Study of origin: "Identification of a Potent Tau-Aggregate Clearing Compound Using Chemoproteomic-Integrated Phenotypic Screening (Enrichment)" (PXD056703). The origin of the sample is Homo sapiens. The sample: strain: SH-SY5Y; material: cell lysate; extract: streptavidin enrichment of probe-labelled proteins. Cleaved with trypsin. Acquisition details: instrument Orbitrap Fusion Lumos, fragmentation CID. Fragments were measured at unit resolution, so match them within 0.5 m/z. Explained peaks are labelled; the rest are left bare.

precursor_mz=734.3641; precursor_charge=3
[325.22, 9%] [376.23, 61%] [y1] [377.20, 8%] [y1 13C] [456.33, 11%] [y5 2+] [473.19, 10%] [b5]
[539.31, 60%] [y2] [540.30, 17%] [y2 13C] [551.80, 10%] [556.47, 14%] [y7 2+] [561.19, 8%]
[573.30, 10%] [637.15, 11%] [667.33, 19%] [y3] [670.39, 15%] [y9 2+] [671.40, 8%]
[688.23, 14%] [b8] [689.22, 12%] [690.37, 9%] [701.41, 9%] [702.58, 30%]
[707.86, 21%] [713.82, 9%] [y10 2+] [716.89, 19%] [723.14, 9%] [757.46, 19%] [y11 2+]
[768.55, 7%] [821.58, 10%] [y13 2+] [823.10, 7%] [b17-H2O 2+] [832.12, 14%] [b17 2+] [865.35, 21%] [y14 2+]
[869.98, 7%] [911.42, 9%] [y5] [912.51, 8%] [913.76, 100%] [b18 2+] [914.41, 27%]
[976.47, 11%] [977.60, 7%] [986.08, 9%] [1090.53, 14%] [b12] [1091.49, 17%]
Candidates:
#1 TGSNISGASSDISLDEQYK[+229.1629] - secure, 99%
PTMs: a TMT 6/10/11-plex tag on K19; Calculated mass: 2200.0698 Da; Precursor mass error: +0.3 ppm; Explained intensity: 63%; Bond coverage: 10 of 18; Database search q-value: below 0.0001; From protein: Oxysterol-binding protein 1 (OSBP, P22059); Precursor neutral mass: 2200.070 Da; Residues whose order the peaks leave open: T1-I5, G7-A8, D11-I12, S13-L14, D15-E16